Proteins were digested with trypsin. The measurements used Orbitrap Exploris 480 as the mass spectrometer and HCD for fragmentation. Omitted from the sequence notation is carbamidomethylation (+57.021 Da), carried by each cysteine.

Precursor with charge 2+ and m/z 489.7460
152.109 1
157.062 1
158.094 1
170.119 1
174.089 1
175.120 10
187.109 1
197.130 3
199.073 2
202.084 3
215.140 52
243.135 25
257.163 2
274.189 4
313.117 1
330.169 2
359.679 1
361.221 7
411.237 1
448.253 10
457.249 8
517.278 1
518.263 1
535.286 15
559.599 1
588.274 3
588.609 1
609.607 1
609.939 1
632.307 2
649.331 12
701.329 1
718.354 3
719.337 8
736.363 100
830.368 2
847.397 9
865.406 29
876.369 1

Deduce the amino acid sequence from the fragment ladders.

Neutral precursor mass: 977.477 Da, from m/z 489.7460 at charge 2+.

Reading the y ions from the C-terminus, with water plus a proton (19.018) as the start:
y1 175.120: +156.102 = R
y2 274.189: +99.069 = V
y3 361.221: +87.032 = S
y4 448.253: +87.032 = S
y5 535.286: +87.033 = S
y6 649.331: +114.045 = N
y7 736.363: +87.032 = S
y8 865.406: +129.043 = E
Last y ion to MH+: 113.08 = L/I

b ions in order from the N-terminus, measured from a proton (1.007):
b2 243.135: +242.128 = a mass that would fit E + L/I, or K + N
b3 330.169: +87.034 = S

The peptide in the match is LESNSSSVR, at 977.478 Da by calculation. The steps do not tell L from I, so the letters chosen there are not shown by the ladders.

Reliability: very strong
Matched peaks: y1-NH3 at 158.094; int SN-CO at 174.089; y1 at 175.120; int SV at 187.109; int SN at 202.084; a2 at 215.140; b2 at 243.135; y2-NH3 at 257.163; y2 at 274.189; b3 at 330.169; y7-H2O++ at 359.679; y3 at 361.221; y4 at 448.253; y5-H2O at 517.278; y5-NH3 at 518.263; y5 at 535.286; y6-NH3 at 632.307; y6 at 649.331; y7-H2O at 718.354; y7-NH3 at 719.337; y7 at 736.363; y8-H2O at 847.397; y8 at 865.406